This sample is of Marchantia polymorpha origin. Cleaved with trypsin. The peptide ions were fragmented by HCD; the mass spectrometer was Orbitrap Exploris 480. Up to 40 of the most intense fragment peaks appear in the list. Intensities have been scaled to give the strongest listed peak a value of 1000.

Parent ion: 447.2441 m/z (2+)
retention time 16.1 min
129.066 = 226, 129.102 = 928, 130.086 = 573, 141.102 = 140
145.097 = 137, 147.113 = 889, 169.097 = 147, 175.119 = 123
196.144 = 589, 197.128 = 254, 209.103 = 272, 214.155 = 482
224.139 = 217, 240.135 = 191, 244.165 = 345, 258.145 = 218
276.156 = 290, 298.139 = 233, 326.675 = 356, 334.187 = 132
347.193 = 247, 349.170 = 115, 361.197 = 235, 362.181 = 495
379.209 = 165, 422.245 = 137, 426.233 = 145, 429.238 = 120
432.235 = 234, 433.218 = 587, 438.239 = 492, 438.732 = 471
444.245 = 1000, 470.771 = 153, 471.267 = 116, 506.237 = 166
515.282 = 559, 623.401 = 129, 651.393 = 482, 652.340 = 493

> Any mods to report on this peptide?
No, none.

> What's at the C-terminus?
K, lysine.

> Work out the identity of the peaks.
y1 +K 147.113; y2 +E 276.156; y3 +A 347.193; y4 +P 444.245; y5 +A 515.282; y5^2 258.145; y6 +H 652.340; y6^2 326.675; b3 +QIH 379.209; y1-H2O 129.102; y1-NH3 130.086; y4-H2O 426.233; b2-H2O 224.139; b3-H2O 361.197; b3-NH3 362.181; b4-H2O 432.235; b4-NH3 433.218; a2 214.155; precursor-H2O^2 438.239; precursor-NH3^2 438.732; int AP-CO 141.102; int AP 169.097; int HA 209.103; int APA 240.135; int PAE 298.139

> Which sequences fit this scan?
QIHAPAEK
Certainty: 0.99

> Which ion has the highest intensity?
m/z 444.245 is due to y4, that is, the last 4 residues (PAEK), charge 1+.